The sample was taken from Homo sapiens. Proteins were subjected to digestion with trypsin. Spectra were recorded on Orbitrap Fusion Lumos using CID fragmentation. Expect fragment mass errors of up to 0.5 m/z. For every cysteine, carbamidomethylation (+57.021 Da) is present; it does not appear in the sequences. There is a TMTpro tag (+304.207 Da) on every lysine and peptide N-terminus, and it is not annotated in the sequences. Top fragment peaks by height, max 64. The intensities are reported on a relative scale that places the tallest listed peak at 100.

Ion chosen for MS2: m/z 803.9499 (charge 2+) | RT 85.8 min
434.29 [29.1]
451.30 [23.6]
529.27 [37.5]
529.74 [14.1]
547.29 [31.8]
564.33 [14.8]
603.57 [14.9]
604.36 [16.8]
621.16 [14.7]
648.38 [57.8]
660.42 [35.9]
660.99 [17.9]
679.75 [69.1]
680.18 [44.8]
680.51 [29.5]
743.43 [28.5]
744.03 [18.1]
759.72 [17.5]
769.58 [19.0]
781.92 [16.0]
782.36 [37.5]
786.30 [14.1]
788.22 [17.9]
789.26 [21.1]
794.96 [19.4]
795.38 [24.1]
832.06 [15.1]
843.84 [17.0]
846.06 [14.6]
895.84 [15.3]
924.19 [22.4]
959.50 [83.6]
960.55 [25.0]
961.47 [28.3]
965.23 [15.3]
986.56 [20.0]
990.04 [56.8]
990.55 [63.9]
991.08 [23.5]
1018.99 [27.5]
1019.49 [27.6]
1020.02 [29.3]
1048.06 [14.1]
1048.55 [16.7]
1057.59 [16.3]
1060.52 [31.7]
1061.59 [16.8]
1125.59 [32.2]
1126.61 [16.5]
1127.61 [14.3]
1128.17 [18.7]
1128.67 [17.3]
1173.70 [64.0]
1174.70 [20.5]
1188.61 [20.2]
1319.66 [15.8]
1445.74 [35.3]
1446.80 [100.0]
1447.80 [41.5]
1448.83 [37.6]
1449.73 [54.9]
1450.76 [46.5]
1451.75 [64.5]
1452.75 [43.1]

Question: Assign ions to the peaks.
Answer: 959.50: y8, 1060.52: y9, 1173.70: y10, 434.29: b1, 547.29: b2, 648.38: b3, 986.56: b6, 1057.59: b7, 1188.61: b8, 1319.66: b9, 529.27: b2-H2O, 794.96: precursor-H2O(2+), 960.55: y8 M+1, 1061.59: y9 M+1, 1174.70: y10 M+1

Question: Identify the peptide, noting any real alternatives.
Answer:
  ELTPLQAMMLR (firm)

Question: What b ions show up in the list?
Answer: b1, b2, b3, b6, b7, b8 and b9.

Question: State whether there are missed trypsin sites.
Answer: No site was missed.

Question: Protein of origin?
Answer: WW domain-binding protein 11 (WBP11, Q9Y2W2), residues 326 to 336.

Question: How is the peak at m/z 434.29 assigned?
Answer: At m/z 434.29: b1, corresponding to the first residue (E), charge 1+.